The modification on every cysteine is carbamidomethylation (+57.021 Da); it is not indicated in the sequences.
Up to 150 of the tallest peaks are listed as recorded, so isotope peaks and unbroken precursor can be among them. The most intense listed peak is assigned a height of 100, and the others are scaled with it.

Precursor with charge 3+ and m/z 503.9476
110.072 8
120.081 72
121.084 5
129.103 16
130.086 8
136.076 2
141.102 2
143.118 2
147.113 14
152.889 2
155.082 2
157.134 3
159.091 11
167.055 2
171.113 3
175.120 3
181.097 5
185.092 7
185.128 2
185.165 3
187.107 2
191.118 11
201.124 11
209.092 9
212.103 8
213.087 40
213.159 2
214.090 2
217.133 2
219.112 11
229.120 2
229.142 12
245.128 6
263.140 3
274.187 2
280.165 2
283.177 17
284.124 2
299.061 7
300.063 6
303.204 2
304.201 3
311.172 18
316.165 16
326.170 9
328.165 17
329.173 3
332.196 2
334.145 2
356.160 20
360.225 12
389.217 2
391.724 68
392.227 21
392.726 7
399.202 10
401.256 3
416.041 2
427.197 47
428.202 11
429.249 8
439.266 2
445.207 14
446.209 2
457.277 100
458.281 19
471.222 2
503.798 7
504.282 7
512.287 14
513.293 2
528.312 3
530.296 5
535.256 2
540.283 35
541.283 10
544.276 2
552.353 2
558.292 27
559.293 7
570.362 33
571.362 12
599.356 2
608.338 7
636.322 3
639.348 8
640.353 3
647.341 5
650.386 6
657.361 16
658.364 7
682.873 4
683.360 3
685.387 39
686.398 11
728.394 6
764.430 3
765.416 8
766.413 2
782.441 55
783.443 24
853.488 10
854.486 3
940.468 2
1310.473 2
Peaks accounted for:
imm F 120.081
imm F 13C 121.084
y1-H2O+ 129.103
y1-NH3+ 130.086
internal VA-CO 143.118
y1+ 147.113
internal PG 155.082
internal AI-CO 157.134
internal VA 171.113
internal PD-CO 185.092
internal AI 185.128
internal IV-CO 185.165
internal FA-CO 191.118
internal DL-CO 201.124
b2-H2O+ 209.092
internal PGG 212.103
internal PD 213.087
internal IV 213.159
internal PD 13C 214.090
internal PF-CO 217.133
internal FA 219.112
internal DL 229.120
y5++ 229.142
internal PF 245.128
internal APD 284.124
y3+ 303.204
internal PGGV 311.172
internal PFA 316.165
internal PDL 326.170
internal FAI 332.196
b3-H2O+ 356.160
y4+ 360.225
y8++ 391.724
y8++ 13C 392.227
y8++ 13C2 392.726
b4-H2O+ 427.197
b4-H2O+ 13C 428.202
internal PFAI 429.249
b4+ 445.207
b4+ 13C 446.209
y5+ 457.277
y5+ 13C 458.281
a5+ 530.296
b5-H2O+ 540.283
b5-H2O+ 13C 541.283
b5+ 558.292
b5+ 13C 559.293
y6+ 570.362
y6+ 13C 571.362
internal PFAIVA 599.356
b6-H2O+ 639.348
b6-H2O+ 13C 640.353
b6+ 657.361
b6+ 13C 658.364
y7+ 685.387
b7+ 728.394
y8-H2O+ 764.430
y8-NH3+ 765.416
y8-NH3+ 13C 766.413
y8+ 782.441
y8+ 13C 783.443
Best match: EPFAIVAPDLPGGVK - 99%
Elemental formula: C71H112N16O20
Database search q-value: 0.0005
Precursor neutral mass: 1508.821 Da
Residues the ladder does not order: E1-A4, G13-V14

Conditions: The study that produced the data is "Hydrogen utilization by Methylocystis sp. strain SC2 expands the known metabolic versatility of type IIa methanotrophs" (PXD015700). Species of origin: Methylocystis hydrogenophila. Enzyme: trypsin. The instrument used was Q Exactive.